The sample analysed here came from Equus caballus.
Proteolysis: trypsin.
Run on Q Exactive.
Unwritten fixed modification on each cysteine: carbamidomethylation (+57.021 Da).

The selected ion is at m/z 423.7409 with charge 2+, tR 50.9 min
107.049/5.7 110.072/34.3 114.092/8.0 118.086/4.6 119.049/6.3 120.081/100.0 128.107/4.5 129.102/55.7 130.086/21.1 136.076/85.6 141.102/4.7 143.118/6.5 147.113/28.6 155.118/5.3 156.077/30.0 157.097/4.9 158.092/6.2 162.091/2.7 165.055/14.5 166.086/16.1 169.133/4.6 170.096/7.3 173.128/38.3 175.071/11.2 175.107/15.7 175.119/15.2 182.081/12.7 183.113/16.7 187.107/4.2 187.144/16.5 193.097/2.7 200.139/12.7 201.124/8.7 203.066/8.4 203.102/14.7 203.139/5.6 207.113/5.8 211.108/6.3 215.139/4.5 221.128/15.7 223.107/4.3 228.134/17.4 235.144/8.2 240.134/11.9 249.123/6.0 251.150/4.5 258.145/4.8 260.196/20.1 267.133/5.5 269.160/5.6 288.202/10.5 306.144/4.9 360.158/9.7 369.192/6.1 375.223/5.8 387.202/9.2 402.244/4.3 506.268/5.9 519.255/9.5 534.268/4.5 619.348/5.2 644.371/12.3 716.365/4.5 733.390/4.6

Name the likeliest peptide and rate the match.
LNLMDIK
Conf.: 0.99

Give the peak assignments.
m/z 147.113: y1+
m/z 260.196: y2+
m/z 375.223: y3+
m/z 506.268: y4+
m/z 619.348: y5+
m/z 733.390: y6+
m/z 228.134: b2+
m/z 129.102: y1-H2O+
m/z 130.086: y1-NH3+
m/z 716.365: y6-NH3+
m/z 211.108: b2-NH3+
m/z 200.139: a2+

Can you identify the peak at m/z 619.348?
m/z 619.348 is due to y5+, that is, the last 5 residues (LMDIK), charge 1+.

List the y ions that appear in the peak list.
y1, y2, y3, y4, y5 and y6.

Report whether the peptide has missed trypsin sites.
Zero.

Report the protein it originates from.
Ras GTPase-activating-like protein IQGAP1 (IQGAP1, A0A3Q2HXB2), residues 1102 to 1108; number of other genes with the same peptide: 3.